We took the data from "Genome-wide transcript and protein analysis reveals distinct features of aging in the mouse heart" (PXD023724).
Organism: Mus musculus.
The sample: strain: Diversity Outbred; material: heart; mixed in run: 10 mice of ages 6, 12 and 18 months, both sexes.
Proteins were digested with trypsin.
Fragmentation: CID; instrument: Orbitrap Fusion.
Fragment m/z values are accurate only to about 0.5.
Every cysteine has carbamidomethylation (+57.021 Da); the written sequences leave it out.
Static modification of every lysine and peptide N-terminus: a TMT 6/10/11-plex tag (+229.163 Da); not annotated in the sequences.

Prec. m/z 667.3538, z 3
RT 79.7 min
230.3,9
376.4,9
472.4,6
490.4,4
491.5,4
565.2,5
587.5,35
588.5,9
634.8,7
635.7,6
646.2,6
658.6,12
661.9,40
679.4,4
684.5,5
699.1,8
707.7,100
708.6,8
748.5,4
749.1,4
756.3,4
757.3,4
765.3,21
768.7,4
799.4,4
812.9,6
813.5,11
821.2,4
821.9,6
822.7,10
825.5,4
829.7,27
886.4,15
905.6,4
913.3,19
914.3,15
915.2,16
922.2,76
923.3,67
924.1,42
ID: IEDGNNFGVAVQEK plus a sodium ion in place of a proton (+21.982 Da), site not determined, 90%
Source protein: Proteasome activator complex subunit 1 (Psme1, P97371) | Residues: 142-155
Peak labels: {"376.4": "y1", "472.4": "b2", "491.5": "y7 2+", "565.2": "y8 2+", "587.5": "b3", "707.7": "y11 2+", "765.3": "y12 2+", "825.5": "y5", "829.7": "y13 2+"}